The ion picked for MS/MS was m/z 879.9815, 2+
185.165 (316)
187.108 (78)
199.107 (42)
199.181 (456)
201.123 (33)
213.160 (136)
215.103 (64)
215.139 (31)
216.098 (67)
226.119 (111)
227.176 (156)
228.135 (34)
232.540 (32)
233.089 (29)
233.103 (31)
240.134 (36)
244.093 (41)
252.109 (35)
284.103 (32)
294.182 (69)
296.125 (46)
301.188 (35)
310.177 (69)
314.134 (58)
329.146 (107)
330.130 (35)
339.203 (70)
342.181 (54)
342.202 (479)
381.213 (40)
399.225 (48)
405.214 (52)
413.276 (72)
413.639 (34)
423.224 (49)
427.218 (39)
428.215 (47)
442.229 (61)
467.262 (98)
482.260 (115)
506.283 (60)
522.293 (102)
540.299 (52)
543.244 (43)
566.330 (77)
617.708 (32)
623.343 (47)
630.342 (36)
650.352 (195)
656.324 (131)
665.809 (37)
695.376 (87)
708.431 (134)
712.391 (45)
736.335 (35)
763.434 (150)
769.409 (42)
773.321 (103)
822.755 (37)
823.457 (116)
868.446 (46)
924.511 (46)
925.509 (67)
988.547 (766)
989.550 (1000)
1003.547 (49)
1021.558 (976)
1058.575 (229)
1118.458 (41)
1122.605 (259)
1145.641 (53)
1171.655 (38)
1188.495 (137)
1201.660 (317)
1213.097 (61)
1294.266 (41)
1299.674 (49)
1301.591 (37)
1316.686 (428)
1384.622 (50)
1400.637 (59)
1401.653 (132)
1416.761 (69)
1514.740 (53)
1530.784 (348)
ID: ILDM(+15.99)VIPLINDPHPR, probable
Calculated mass: 1757.9498 Da
Matched intensity: 14%
Bonds covered: 5 of 14
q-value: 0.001
Source protein: Importin subunit beta-3 (PSE1, P32337)
Species: Saccharomyces cerevisiae
Neutral mass: 1757.948 Da
Residues whose order the peaks leave open: M4-V5, P7-D11, P12-R15
Peak identities: y_4 506.283, y_9 1058.575, y_10 1171.655, b_2 227.176, b_3 342.202, a_2 199.181

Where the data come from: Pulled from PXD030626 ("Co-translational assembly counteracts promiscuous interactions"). The sample originates from Saccharomyces cerevisiae. Recorded for this sample: material: affinity pull-down eluate. The digest was prepared with trypsin. Data acquired on Orbitrap Fusion Lumos. Fragment m/z values are singly charged equivalents where a charge could be assigned, and as recorded otherwise.